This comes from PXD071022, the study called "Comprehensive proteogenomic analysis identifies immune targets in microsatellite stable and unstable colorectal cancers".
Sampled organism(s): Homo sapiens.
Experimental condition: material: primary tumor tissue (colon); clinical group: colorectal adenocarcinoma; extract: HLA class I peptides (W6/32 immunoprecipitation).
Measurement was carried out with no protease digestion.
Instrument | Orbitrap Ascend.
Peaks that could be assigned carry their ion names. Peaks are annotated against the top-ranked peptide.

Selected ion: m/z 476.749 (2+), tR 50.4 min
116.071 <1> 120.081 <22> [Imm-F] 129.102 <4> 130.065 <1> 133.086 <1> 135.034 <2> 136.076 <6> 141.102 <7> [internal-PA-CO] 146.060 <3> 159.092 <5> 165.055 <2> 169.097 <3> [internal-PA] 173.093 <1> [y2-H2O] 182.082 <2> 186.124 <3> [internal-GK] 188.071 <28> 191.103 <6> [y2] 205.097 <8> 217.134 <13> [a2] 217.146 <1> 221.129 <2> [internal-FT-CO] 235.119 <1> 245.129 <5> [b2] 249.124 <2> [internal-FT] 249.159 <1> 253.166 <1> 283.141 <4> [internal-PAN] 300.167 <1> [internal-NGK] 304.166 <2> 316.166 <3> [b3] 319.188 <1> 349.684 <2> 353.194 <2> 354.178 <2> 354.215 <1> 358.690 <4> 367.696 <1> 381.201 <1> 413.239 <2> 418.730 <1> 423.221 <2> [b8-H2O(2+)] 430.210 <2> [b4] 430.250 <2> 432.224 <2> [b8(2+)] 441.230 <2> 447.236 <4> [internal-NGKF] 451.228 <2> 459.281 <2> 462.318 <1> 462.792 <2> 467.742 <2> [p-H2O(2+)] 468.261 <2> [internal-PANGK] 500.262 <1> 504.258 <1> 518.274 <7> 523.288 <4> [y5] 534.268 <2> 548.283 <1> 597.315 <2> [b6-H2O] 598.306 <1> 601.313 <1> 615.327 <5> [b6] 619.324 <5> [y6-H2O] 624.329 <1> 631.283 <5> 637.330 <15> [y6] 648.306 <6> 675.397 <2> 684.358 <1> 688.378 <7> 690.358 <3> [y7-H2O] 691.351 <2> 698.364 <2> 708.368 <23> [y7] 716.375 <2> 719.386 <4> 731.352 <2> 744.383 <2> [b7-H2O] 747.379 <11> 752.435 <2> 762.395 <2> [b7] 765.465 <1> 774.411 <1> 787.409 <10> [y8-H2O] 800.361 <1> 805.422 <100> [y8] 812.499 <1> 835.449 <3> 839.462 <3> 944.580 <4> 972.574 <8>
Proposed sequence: FPANGKFTA
Reliability: secure, 99%
Other contenders: n/a
Modified residues: none
Chemical formula: C45H65N11O12
Theoretical neutral mass: 951.4814 Da
Cleavages seen: 7 of 8
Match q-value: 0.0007
Source protein: Xaa-Pro dipeptidase (PEPD, P12955)
Protein's organism: Homo sapiens
Neutral mass: 951.483 Da
Residues whose order the peaks leave open: G5-K6